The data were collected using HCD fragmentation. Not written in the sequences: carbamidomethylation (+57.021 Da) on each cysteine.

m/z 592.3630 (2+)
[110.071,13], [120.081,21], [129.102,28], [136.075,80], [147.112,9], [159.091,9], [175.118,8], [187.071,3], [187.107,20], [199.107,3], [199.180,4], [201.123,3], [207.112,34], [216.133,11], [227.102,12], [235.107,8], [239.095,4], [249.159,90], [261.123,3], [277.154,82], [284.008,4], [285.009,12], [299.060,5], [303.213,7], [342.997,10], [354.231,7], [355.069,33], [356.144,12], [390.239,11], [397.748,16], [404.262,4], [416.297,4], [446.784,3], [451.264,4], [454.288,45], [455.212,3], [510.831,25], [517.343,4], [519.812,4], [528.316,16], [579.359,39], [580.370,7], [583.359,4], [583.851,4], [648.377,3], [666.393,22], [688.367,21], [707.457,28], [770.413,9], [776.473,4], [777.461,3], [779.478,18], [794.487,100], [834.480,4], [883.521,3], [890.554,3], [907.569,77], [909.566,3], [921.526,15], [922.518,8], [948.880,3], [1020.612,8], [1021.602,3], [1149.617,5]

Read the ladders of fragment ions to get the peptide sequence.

For precursor m/z 592.3630 and charge 2+: neutral mass 1182.711 Da.

y ions, from the C-terminus, starting at water plus a proton (19.018):
y1 147.112: +128.094 = K
y2 303.213: +156.101 = R
y3 416.297: +113.084 = L/I
y4 579.359: +163.062 = Y
y5 707.457: +128.098 = K
y6 794.487: +87.030 = S
y7 907.569: +113.082 = L/I
Interval from the last y ion to the full peptide (MH+): 276.15 = tentatively L/I + Y, order unknown

b-ion series, N-terminus onward, starting at 1.007 (a proton):
b2 277.154: +276.147 = tentatively L/I + Y, order unknown
b3 390.239: +113.085 = L/I

What the steps support is <276.147>LSKYLRK; they leave the rest open. L stands for leucine or isoleucine, which have the same mass.

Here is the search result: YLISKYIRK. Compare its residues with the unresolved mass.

- YL: calculated 276.147, observed 276.147
Whole peptide: calculated 1182.712 Da, measured 1182.711.

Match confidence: 99%
Explained peaks:
129.102: y1-H2O
136.075: immonium Y
147.112: y1
201.123: internal-IS
216.133: internal-SK
249.159: a2
277.154: b2
303.213: y2
354.231: y5++
390.239: b3
397.748: y6++
416.297: y3
454.288: y7++
510.831: y8++
579.359: y4
583.359: precursor-H2O++
583.851: precursor-NH3++
707.457: y5
776.473: y6-H2O
777.461: y6-NH3
794.487: y6
907.569: y7